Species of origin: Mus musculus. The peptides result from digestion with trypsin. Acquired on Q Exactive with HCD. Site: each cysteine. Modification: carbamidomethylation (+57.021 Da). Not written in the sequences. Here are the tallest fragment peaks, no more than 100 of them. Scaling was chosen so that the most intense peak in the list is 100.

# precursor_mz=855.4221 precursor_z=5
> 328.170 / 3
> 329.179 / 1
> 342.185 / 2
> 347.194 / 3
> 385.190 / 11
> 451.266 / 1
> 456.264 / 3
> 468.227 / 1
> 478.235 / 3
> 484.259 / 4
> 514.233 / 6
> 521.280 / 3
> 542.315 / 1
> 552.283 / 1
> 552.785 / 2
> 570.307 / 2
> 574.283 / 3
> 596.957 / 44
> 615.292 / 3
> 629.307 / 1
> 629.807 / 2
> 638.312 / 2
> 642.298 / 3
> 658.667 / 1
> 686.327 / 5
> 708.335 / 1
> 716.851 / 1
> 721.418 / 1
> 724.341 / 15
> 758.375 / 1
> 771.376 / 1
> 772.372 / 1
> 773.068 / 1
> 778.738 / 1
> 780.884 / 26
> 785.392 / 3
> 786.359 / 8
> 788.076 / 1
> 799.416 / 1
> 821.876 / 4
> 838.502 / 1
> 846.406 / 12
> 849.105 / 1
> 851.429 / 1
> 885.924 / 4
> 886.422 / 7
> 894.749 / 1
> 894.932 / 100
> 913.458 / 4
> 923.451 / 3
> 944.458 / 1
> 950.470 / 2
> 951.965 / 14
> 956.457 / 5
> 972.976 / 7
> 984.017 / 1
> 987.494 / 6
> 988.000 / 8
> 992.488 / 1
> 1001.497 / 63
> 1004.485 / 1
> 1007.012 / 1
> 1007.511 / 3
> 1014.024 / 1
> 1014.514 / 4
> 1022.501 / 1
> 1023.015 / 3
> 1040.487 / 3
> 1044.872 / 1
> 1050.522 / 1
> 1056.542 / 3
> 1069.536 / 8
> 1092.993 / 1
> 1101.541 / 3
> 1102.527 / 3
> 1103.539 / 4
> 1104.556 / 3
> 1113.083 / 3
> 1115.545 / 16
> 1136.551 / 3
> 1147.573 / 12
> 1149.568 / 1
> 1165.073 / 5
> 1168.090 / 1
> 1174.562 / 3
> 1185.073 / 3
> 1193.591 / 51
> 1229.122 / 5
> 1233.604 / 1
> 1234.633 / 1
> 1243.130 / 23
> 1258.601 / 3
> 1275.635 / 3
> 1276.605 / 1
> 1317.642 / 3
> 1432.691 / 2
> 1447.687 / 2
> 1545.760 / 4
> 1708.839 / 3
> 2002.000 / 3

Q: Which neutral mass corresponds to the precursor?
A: The neutral mass is 4272.074 Da, from (m/z − 1.00728) × 5.

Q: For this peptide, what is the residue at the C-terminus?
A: Lysine, written K.

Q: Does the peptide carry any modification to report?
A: No, nothing to report.

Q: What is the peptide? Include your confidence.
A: AFITHGGTNGIYEAIYHGVPMVGVPMLGDQPHNIAHMEAK
Match probability: 0.99

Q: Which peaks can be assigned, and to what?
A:
328.170	internal VPM
329.179	y3-H2O
342.185	internal PML
347.194	y3
385.190	internal GVPM
478.235	y4
484.259	internal PMVGV
514.233	internal PMLGD
570.307	b5
574.283	y10^2
596.957	y16^3
615.292	y5
629.307	y11-H2O^2
629.807	y11-NH3^2
638.312	y11^2
686.327	y6
708.335	b14-NH3^2
716.851	b14^2
724.341	y13^2
772.372	y14-NH3^2
780.884	y14^2
785.392	b8
799.416	y7
846.406	y15^2
885.924	y16-H2O^2
886.422	y16-NH3^2
894.932	y16^2
913.458	y8
923.451	b17^2
944.458	y17^2
951.965	b18^2
956.457	b10
972.976	y18^2
992.488	b19-H2O^2
1001.497	b19^2
1014.514	y28^3
1022.501	y19^2
1050.522	y9
1069.536	b11
1115.545	b21^2
1136.551	y21^2
1147.573	y10
1165.073	b22^2
1185.073	b23-NH3^2
1193.591	b23^2
1243.130	b24^2
1258.601	y11-NH3
1275.635	y11
1432.691	b14
1447.687	y13
1545.760	b15
1708.839	b16
2002.000	b19

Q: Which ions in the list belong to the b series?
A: b5, b8, b10, b11, b14, b15, b16, b17, b18, b19, b21, b22, b23 and b24.

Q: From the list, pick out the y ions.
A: y3, y4, y5, y6, y7, y8, y9, y10, y11, y13, y14, y15, y16, y17, y18, y19, y21 and y28.

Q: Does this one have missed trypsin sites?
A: None present.

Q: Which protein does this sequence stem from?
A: UDP-glucuronosyltransferase 2A3 (Ugt2a3, Q8BWQ1), residues 370 to 409.